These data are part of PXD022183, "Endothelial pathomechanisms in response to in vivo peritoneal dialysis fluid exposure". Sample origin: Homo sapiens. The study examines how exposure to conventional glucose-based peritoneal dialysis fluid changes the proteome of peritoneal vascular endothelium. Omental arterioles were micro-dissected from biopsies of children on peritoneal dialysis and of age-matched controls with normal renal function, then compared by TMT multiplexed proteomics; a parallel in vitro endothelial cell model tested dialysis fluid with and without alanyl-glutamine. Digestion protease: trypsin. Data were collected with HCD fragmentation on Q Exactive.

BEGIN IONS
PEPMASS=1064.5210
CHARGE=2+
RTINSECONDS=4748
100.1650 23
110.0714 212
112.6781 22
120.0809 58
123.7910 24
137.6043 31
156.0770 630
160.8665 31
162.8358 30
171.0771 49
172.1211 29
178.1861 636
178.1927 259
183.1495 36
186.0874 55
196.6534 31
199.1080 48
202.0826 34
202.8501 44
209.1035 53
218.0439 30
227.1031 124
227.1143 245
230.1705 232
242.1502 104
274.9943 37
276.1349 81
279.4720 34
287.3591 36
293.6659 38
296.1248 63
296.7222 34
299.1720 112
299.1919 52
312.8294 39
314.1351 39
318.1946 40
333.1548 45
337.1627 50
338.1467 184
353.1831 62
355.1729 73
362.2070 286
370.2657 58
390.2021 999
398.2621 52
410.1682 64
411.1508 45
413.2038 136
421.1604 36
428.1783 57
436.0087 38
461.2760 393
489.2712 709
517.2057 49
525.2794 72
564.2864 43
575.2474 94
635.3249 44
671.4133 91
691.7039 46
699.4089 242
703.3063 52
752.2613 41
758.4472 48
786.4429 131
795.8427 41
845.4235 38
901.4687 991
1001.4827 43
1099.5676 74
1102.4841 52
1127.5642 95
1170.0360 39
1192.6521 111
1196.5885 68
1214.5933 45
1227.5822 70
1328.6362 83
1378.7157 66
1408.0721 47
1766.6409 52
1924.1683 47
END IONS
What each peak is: {"y1 +H": 156.0770, "y2 +A": 227.1143, "y3 +Q": 355.1729, "y5 +GL": 525.2794, "y9": 1001.4827, "y11 +PE": 1227.5822, "b1 +[+229.1629]-C[+57.0215]": 390.2021, "b2 +V": 489.2712, "b4 +PL": 699.4089, "b5 +S": 786.4429, "b6 +D": 901.4687, "b8 +PE": 1127.5642, "b9 +S": 1214.5933, "b10 +N": 1328.6362, "y2-18": 209.1035, "y3-18": 337.1627, "y3-17": 338.1467, "b9-18": 1196.5885, "a1": 362.2070, "a2": 461.2760, "a4": 671.4133, "a5": 758.4472, "a8": 1099.5676, "internal QG": 186.0874, "internal PE-28": 199.1080, "internal SN": 202.0826, "internal PE": 227.1031, "internal LQ": 242.1502, "internal FQ": 276.1349, "internal PES-18": 296.1248, "internal QGL": 299.1720, "internal PES": 314.1351, "internal FQG": 333.1548, "internal PLSD": 413.2038, "internal PESN": 428.1783, "internal PESNF": 575.2474, "internal PESNFQ": 703.3063, "imm(H)": 110.0714, "imm(F)": 120.0809, "cleaved tag": 230.1705}
Best candidate: [+229.1629]-C[+57.0215]VPLSDPESNFQGLQAH
Estimated confidence: near certain
Formula: C89[13C]4H143N24[15N]O30S | Intensity explained: 73% | Backbone bonds with an ion: 12 of 16 | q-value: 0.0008 | Protein: GDH/6PGL endoplasmic bifunctional protein (H6PD, O95479) | Protein's organism: Homo sapiens | Cleavage: one end was not made by the enzyme | Residues the ladder does not order: P3-L4, P7-E8, F11-Q12, G13-L14